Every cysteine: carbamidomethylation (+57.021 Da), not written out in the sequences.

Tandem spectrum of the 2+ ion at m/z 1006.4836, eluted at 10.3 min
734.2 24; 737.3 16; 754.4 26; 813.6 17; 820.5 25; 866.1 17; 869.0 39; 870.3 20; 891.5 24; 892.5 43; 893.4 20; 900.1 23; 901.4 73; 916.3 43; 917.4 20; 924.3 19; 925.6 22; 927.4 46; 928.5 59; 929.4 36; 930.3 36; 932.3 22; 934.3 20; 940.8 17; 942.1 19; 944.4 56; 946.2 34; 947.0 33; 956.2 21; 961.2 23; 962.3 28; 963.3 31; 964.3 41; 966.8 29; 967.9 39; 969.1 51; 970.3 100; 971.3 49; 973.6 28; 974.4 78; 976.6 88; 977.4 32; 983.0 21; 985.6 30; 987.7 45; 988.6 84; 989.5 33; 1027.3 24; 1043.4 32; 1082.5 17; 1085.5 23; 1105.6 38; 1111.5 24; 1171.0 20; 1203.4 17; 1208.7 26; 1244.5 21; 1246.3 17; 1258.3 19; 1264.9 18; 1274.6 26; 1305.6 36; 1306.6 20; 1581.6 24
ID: ICVSSCPPGHYHADKKR - 0.90
PTMs: only the fixed ones; Elemental formula: C85H134N28O25S2; Monoisotopic mass: 2010.9516 Da; Mass error: +0.5 ppm; Matched intensity: 12%; Cleavages seen: 6 of 16; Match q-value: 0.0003; Taxon: Mus musculus
Fragment ions:
734.2 24 = ?; 737.3 16 = ?; 754.4 26 = y6; 813.6 17 = ?; 820.5 25 = y14(2+); 866.1 17 = ?; 869.0 39 = ?; 870.3 20 = ?; 891.5 24 = ?; 892.5 43 = ?; 893.4 20 = ?; 900.1 23 = ?; 901.4 73 = b8; 916.3 43 = ?; 917.4 20 = ?; 924.3 19 = ?; 925.6 22 = ?; 927.4 46 = ?; 928.5 59 = ?; 929.4 36 = ?; 930.3 36 = ?; 932.3 22 = ?; 934.3 20 = ?; 940.8 17 = ?; 942.1 19 = ?; 944.4 56 = ?; 946.2 34 = ?; 947.0 33 = ?; 956.2 21 = ?; 961.2 23 = ?; 962.3 28 = ?; 963.3 31 = ?; 964.3 41 = ?; 966.8 29 = ?; 967.9 39 = ?; 969.1 51 = ?; 970.3 100 = ?; 971.3 49 = ?; 973.6 28 = ?; 974.4 78 = ?; 976.6 88 = ?; 977.4 32 = ?; 983.0 21 = ?; 985.6 30 = ?; 987.7 45 = ?; 988.6 84 = ?; 989.5 33 = ?; 1027.3 24 = ?; 1043.4 32 = ?; 1082.5 17 = ?; 1085.5 23 = ?; 1105.6 38 = ?; 1111.5 24 = y9; 1171.0 20 = ?; 1203.4 17 = ?; 1208.7 26 = y10; 1244.5 21 = ?; 1246.3 17 = ?; 1258.3 19 = ?; 1264.9 18 = ?; 1274.6 26 = ?; 1305.6 36 = y11; 1306.6 20 = y11 iso1; 1581.6 24 = b14

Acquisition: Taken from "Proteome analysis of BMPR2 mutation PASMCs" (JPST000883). Material from Mus musculus was analysed. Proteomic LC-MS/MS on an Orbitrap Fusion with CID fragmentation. Conditions of this sample: material: pulmonary artery smooth muscle cells; genotype: BMPR2 mutant, PERK conditional knockout; treatment: hypoxia. Cleavage enzyme: trypsin. Measured on Orbitrap Fusion ETD. Fragment tolerance: 0.5 m/z.